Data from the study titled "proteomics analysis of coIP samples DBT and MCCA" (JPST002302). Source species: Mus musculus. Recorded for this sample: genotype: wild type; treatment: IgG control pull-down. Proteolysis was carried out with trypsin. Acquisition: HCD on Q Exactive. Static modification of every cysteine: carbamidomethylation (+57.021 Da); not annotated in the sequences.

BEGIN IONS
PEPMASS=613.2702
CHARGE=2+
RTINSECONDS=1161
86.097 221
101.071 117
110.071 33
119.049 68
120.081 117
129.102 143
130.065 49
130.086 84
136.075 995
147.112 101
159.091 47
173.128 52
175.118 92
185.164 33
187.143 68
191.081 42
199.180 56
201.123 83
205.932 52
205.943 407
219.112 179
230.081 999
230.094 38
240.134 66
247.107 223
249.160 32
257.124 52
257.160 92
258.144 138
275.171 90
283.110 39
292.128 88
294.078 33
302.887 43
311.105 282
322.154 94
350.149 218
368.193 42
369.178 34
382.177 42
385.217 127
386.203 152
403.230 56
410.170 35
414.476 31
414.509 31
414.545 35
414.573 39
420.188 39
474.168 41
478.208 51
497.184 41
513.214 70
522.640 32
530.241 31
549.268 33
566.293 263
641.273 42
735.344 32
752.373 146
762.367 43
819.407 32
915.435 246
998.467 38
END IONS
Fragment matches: 147.11 = y1; 275.17 = y2; 403.23 = y3; 566.29 = y4; 752.37 = y5; 915.44 = y6; 311.11 = b2; 474.17 = b3; 129.10 = y1-H2O; 130.09 = y1-NH3; 257.16 = y2-H2O; 258.14 = y2-NH3; 385.22 = y3-H2O; 386.20 = y3-NH3; 549.27 = y4-NH3; 735.34 = y5-NH3; 998.47 = y7-CH4SO; 247.11 = b2-CH4SO; 410.17 = b3-CH4SO; 283.11 = a2; 420.19 = YQQ internal; 478.21 = WYQ internal; 497.18 = M[Oxidation]YW internal; 513.21 = YWY internal; 641.27 = YWYQ internal; 101.07 = immonium Q; 136.08 = immonium Y; 159.09 = immonium W
Peptide matches:
  YM[Oxidation]YWYQQK - confident, 99%
Mods: oxidation on M2; Mass error: -1.3 ppm; Share of listed intensity explained: 51%; Measured neutral mass: 1224.526 Da; Cleavage: one end was not made by the enzyme; Residues the ladder does not order: Y1-M2